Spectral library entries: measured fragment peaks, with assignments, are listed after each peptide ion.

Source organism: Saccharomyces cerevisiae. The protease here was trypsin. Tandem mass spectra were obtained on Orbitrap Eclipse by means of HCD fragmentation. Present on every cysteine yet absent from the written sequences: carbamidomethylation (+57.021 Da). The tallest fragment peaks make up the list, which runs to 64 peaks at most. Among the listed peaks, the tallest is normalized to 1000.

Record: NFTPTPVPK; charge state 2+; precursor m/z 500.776
m/z 157.133, Int. 165
m/z 171.113, Int. 158 [TP-CO internal]
m/z 181.632, Int. 349
m/z 185.128, Int. 149
m/z 191.870, Int. 87
m/z 199.108, Int. 110 [TP internal]
m/z 217.096, Int. 150
m/z 226.155, Int. 110 [y2-H2O]
m/z 234.123, Int. 800 [a2]
m/z 242.149, Int. 122
m/z 244.164, Int. 666 [y2]
m/z 245.092, Int. 226 [b2-NH3]
m/z 262.118, Int. 420 [b2]
m/z 296.116, Int. 110
m/z 301.130, Int. 140
m/z 319.695, Int. 235 [y6^2]
m/z 361.214, Int. 180 [y7-H2O^2]
m/z 363.163, Int. 136 [b3]
m/z 395.226, Int. 323 [PTPV internal]
m/z 440.286, Int. 352 [y4]
m/z 488.278, Int. 223
m/z 492.277, Int. 158 [PTPVP internal]
m/z 496.277, Int. 140
m/z 532.323, Int. 153
m/z 579.873, Int. 106
m/z 590.308, Int. 117
m/z 609.803, Int. 270
m/z 620.376, Int. 227 [y6-H2O]
m/z 638.386, Int. 941 [y6]
m/z 663.300, Int. 139
m/z 666.341, Int. 253
m/z 701.387, Int. 164
m/z 701.855, Int. 121
m/z 739.434, Int. 1000 [y7]
m/z 788.408, Int. 121
m/z 816.417, Int. 395
m/z 848.399, Int. 124
m/z 863.168, Int. 119
m/z 887.456, Int. 169
m/z 896.475, Int. 123
m/z 977.441, Int. 136
m/z 1697.111, Int. 113
How sure: 0.98

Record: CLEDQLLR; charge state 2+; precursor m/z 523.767
m/z 155.081, Int. 88
m/z 157.133, Int. 85
m/z 173.128, Int. 247
m/z 175.118, Int. 136 [y1]
m/z 181.627, Int. 91
m/z 183.113, Int. 65
m/z 183.148, Int. 180
m/z 185.127, Int. 80
m/z 199.180, Int. 71
m/z 200.139, Int. 79
m/z 201.123, Int. 117
m/z 211.144, Int. 70
m/z 229.099, Int. 118
m/z 233.164, Int. 287
m/z 244.165, Int. 127
m/z 246.126, Int. 823 [a2]
m/z 246.181, Int. 71
m/z 261.157, Int. 130
m/z 270.108, Int. 148
m/z 274.120, Int. 196 [b2]
m/z 285.135, Int. 76
m/z 288.202, Int. 81 [y2]
m/z 339.128, Int. 86
m/z 360.225, Int. 62
m/z 367.123, Int. 132
m/z 384.150, Int. 136
m/z 403.163, Int. 75 [b3]
m/z 422.733, Int. 248
m/z 423.234, Int. 464
m/z 455.222, Int. 119
m/z 466.191, Int. 78
m/z 483.219, Int. 121
m/z 514.764, Int. 165 [p-H2O^2]
m/z 515.258, Int. 186 [p-NH3^2]
m/z 529.342, Int. 128 [y4]
m/z 540.240, Int. 88
m/z 564.312, Int. 461
m/z 588.332, Int. 106
m/z 633.319, Int. 106
m/z 634.320, Int. 260
m/z 635.324, Int. 293
m/z 644.370, Int. 311 [y5]
m/z 663.381, Int. 116
m/z 730.373, Int. 76
m/z 747.407, Int. 96
m/z 748.405, Int. 163
m/z 753.349, Int. 153
m/z 755.401, Int. 91 [y6-H2O]
m/z 762.397, Int. 95
m/z 773.411, Int. 1000 [y6]
m/z 777.424, Int. 153
m/z 787.391, Int. 796
m/z 801.348, Int. 85
m/z 803.374, Int. 69
m/z 819.400, Int. 126
m/z 844.454, Int. 158
m/z 845.459, Int. 440
m/z 846.452, Int. 115
m/z 861.443, Int. 119
m/z 886.495, Int. 150 [y7]
m/z 892.450, Int. 202
m/z 900.457, Int. 115
m/z 932.468, Int. 128
m/z 949.470, Int. 593
How sure: 0.99

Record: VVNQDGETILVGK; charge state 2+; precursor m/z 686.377
m/z 159.090, Int. 64
m/z 171.148, Int. 580 [a2]
m/z 175.119, Int. 91
m/z 181.626, Int. 88
m/z 181.645, Int. 80
m/z 185.091, Int. 66
m/z 186.121, Int. 54 [y2-H2O]
m/z 199.143, Int. 231 [b2]
m/z 200.141, Int. 59
m/z 201.122, Int. 81
m/z 203.102, Int. 111
m/z 204.134, Int. 550 [y2]
m/z 214.118, Int. 56
m/z 221.126, Int. 89
m/z 226.081, Int. 114
m/z 243.108, Int. 174
m/z 249.123, Int. 73
m/z 282.737, Int. 53
m/z 300.118, Int. 225
m/z 300.154, Int. 64
m/z 303.202, Int. 268 [y3]
m/z 313.185, Int. 101 [b3]
m/z 318.129, Int. 344
m/z 330.163, Int. 52
m/z 330.213, Int. 71
m/z 344.156, Int. 87
m/z 358.135, Int. 113 [NQD internal]
m/z 389.163, Int. 101
m/z 403.219, Int. 148
m/z 416.287, Int. 277 [y4]
m/z 431.215, Int. 55
m/z 484.237, Int. 77
m/z 502.247, Int. 65
m/z 529.370, Int. 81 [y5]
m/z 569.789, Int. 141
m/z 570.284, Int. 165
m/z 578.796, Int. 84 [y11-NH3^2]
m/z 587.311, Int. 97 [y11^2]
m/z 629.306, Int. 85
m/z 630.420, Int. 113 [y6]
m/z 700.360, Int. 901
m/z 715.224, Int. 57
m/z 759.449, Int. 63
m/z 771.397, Int. 427
m/z 816.292, Int. 78
m/z 816.480, Int. 405 [y8]
m/z 836.377, Int. 68
m/z 872.444, Int. 884
m/z 914.471, Int. 77
m/z 925.474, Int. 85
m/z 931.507, Int. 542 [y9]
m/z 938.451, Int. 114 [b9-H2O]
m/z 943.482, Int. 1000
m/z 1002.344, Int. 107
m/z 1037.510, Int. 109
m/z 1042.544, Int. 113 [y10-NH3]
m/z 1056.548, Int. 156
m/z 1059.567, Int. 209 [y10]
m/z 1069.554, Int. 81 [b10]
m/z 1120.528, Int. 85
m/z 1156.570, Int. 103
m/z 1171.594, Int. 305
m/z 1173.608, Int. 560 [y11]
m/z 1184.545, Int. 75
How sure: 0.99

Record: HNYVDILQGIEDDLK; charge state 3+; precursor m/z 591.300
m/z 159.091, Int. 37
m/z 171.112, Int. 129
m/z 177.102, Int. 36
m/z 181.639, Int. 32
m/z 187.144, Int. 286
m/z 201.123, Int. 39
m/z 215.139, Int. 64
m/z 226.154, Int. 62
m/z 227.138, Int. 32
m/z 229.118, Int. 32
m/z 242.150, Int. 33
m/z 244.165, Int. 326
m/z 252.109, Int. 47 [b2]
m/z 254.149, Int. 109
m/z 260.197, Int. 82 [y2]
m/z 272.160, Int. 130
m/z 300.155, Int. 39 [GIE internal]
m/z 330.166, Int. 102
m/z 339.239, Int. 77
m/z 345.213, Int. 96
m/z 367.233, Int. 42
m/z 415.172, Int. 44 [b3]
m/z 450.227, Int. 42 [y8-H2O^2]
m/z 490.251, Int. 48 [y4]
m/z 545.818, Int. 68
m/z 581.336, Int. 187
m/z 586.005, Int. 107
m/z 586.340, Int. 125
m/z 601.283, Int. 34 [y5-H2O]
m/z 619.292, Int. 118 [y5]
m/z 621.318, Int. 35 [y11-NH3^2]
m/z 629.267, Int. 350 [b5]
m/z 637.878, Int. 228
m/z 640.256, Int. 33
m/z 673.378, Int. 35
m/z 686.386, Int. 104
m/z 695.391, Int. 1000
m/z 714.357, Int. 72 [a6]
m/z 725.328, Int. 34 [b6-NH3]
m/z 732.379, Int. 56 [y6]
m/z 742.351, Int. 430 [b6]
m/z 742.930, Int. 49
m/z 751.933, Int. 399
m/z 780.446, Int. 34
m/z 789.398, Int. 357 [y7]
m/z 791.428, Int. 35
m/z 793.452, Int. 101
m/z 802.458, Int. 879
m/z 807.450, Int. 44
m/z 855.434, Int. 84 [b7]
m/z 899.444, Int. 46 [y8-H2O]
m/z 900.432, Int. 210 [y8-NH3]
m/z 917.456, Int. 96 [y8]
m/z 918.479, Int. 73
m/z 977.542, Int. 82
m/z 1031.574, Int. 46
m/z 1045.568, Int. 59
m/z 1090.625, Int. 72
m/z 1146.616, Int. 156
m/z 1158.651, Int. 33
m/z 1161.662, Int. 80
m/z 1259.699, Int. 114
m/z 1360.745, Int. 153
m/z 1389.776, Int. 45
How sure: 0.99

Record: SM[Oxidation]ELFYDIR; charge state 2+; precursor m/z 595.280
m/z 154.049, Int. 161
m/z 159.076, Int. 197
m/z 165.387, Int. 87
m/z 171.075, Int. 138 [b2-CH4SO]
m/z 175.118, Int. 153 [y1]
m/z 181.638, Int. 538
m/z 200.139, Int. 178
m/z 235.074, Int. 315 [b2]
m/z 274.103, Int. 148
m/z 281.773, Int. 98
m/z 288.202, Int. 679 [y2]
m/z 340.449, Int. 90
m/z 358.185, Int. 214
m/z 364.116, Int. 376 [b3]
m/z 389.250, Int. 150
m/z 418.262, Int. 137
m/z 476.154, Int. 135
m/z 485.304, Int. 254
m/z 488.318, Int. 475
m/z 566.290, Int. 144 [y4]
m/z 601.402, Int. 1000
m/z 602.396, Int. 197
m/z 624.927, Int. 146
m/z 657.352, Int. 112
m/z 713.361, Int. 537 [y5]
m/z 714.491, Int. 369
m/z 715.359, Int. 383
m/z 793.750, Int. 116
m/z 801.518, Int. 475
m/z 802.332, Int. 116
m/z 802.532, Int. 180
m/z 802.796, Int. 120
m/z 807.408, Int. 142
m/z 811.309, Int. 129
m/z 826.439, Int. 263 [y6]
m/z 853.852, Int. 113
m/z 916.541, Int. 289
m/z 954.425, Int. 206
m/z 955.480, Int. 716 [y7]
m/z 961.492, Int. 166
m/z 1031.568, Int. 611
m/z 1140.986, Int. 116
How sure: 0.99